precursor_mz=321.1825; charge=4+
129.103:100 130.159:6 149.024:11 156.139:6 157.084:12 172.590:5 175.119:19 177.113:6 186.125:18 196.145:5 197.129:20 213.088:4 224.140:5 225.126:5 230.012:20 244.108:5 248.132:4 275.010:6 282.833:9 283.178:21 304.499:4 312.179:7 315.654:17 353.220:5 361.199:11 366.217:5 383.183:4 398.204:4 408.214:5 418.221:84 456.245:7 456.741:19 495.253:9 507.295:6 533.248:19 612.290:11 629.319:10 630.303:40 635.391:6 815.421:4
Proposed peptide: QLKPGKPN[Deamidated]GWR - 0.99
Mods: deamidation on N8 | Theoretical neutral mass: 1280.6990 Da | Protein: ADP-ribosylhydrolase ARH1 (ADPRH, P54922) | Protein positions: 109-119 | Organism: Homo sapiens | Observed mass: 1280.701 Da
Fragment matches: y3 at 418.221, y5 at 630.303, internal KPG at 283.178, y4 at 533.248, y8 2+ at 456.741, y1 at 175.119, internal GK at 186.125, y5 2+ at 315.654, y2 at 361.199, b5-NH3 at 507.295, b6-NH3 at 635.391, b3-NH3 2+ at 177.113, b3-NH3 at 353.220, internal GW at 244.108, b2-H2O at 224.140, b2-NH3 at 225.126, y7 2+ at 408.214, y2-NH3 2+ at 172.590, y7 at 815.421, internal PN[Deamidated] at 213.088, internal GKPN[Deamidated] at 398.204

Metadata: Sample source (organism): Homo sapiens. Precursors were fragmented using HCD.